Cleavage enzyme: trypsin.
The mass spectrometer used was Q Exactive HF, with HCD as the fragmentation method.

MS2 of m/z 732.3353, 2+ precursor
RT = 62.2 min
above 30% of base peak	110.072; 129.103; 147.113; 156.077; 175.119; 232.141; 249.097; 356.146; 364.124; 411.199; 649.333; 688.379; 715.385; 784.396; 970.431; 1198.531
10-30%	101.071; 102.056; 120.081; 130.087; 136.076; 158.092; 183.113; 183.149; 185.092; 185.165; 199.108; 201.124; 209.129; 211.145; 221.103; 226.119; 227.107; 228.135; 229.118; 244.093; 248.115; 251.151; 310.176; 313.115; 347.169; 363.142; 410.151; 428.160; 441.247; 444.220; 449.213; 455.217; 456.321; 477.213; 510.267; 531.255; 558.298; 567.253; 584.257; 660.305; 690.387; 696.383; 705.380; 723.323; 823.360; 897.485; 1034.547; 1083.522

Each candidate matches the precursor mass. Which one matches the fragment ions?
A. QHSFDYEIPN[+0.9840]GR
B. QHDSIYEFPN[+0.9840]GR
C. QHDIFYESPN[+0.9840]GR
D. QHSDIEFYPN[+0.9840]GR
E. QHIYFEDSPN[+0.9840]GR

C - QHDIFYESPN[+0.9840]GR.

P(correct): 0.99
Fragment annotation: 101.071 a1, 102.056 immonium E, 110.072 immonium H, 120.081 immonium F, 136.076 immonium Y, 158.092 y1-NH3, 175.119 y1, 232.141 y2, 248.115 b2-H2O, 249.097 b2-NH3, 347.169 y3, 363.142 b3-H2O, 364.124 b3-NH3, 444.220 y4, 477.213 b4-NH3, 531.255 y5, 660.305 y6, 723.323 precursor-H2O++, 823.360 y7, 970.431 y8, 1083.522 y9, 1198.531 y10